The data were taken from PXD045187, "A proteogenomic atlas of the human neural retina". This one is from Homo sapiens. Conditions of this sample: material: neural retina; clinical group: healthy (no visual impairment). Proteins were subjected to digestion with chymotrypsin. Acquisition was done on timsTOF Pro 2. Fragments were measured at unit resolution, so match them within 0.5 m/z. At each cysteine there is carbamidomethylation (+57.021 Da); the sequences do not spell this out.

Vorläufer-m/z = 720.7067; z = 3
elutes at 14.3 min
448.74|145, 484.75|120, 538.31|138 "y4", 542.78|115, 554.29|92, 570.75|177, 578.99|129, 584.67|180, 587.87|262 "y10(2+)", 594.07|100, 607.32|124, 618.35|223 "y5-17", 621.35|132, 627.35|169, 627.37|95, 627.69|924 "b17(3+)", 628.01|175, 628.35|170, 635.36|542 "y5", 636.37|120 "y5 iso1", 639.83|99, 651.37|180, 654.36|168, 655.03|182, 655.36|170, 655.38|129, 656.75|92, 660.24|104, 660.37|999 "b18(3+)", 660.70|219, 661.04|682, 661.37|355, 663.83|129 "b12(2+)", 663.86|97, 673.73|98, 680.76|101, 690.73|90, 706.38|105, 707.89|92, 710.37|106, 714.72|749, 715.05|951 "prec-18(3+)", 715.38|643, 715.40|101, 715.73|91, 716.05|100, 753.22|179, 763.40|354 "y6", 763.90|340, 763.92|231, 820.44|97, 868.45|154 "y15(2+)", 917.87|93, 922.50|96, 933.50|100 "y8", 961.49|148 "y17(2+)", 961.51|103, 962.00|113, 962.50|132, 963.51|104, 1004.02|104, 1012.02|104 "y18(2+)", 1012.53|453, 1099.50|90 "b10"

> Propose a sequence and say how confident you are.
* HTVSGSKCEIKVAQPKEVY (confidence 99%)

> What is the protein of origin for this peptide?
Heterogeneous nuclear ribonucleoprotein A/B (HNRNPAB, Q99729), residues 217 to 235.

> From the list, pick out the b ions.
b10, b12, b17 and b18.

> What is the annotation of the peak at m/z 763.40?
The ion at m/z 763.40 is y6, corresponding to the last 6 residues (QPKEVY), charge 1+.